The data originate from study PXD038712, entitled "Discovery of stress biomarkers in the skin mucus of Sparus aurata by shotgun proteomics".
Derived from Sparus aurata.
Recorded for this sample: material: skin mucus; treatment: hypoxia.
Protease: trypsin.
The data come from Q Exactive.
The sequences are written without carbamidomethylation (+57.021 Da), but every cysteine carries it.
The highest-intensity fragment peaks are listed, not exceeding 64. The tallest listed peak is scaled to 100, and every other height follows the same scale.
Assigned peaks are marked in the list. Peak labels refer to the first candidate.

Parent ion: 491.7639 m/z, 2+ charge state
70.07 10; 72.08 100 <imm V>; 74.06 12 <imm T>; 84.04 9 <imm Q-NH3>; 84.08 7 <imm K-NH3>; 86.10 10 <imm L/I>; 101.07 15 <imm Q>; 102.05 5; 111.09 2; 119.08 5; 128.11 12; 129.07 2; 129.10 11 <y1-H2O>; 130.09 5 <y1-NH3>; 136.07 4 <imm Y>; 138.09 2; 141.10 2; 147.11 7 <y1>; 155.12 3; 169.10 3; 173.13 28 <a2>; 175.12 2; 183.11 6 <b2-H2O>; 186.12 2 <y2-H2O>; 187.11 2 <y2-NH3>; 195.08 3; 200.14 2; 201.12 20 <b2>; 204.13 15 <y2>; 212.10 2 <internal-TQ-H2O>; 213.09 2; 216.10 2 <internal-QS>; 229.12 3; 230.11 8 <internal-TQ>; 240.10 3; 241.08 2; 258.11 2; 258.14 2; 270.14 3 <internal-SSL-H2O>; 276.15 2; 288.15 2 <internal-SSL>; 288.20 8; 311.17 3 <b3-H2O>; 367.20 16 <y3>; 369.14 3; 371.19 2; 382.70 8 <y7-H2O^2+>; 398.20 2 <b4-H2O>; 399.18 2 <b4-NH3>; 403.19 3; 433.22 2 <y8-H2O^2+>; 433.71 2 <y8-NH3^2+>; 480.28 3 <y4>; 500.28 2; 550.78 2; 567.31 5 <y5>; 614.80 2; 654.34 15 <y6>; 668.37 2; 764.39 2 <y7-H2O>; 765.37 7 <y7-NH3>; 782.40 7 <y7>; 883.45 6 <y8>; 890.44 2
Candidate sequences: {"VTQSSLYGK": 0.99}
Molecular formula: C43H71N11O15 | Bonds covered: 8 of 8 | Neutral mass: 981.513 Da | Order not shown by the fragments: none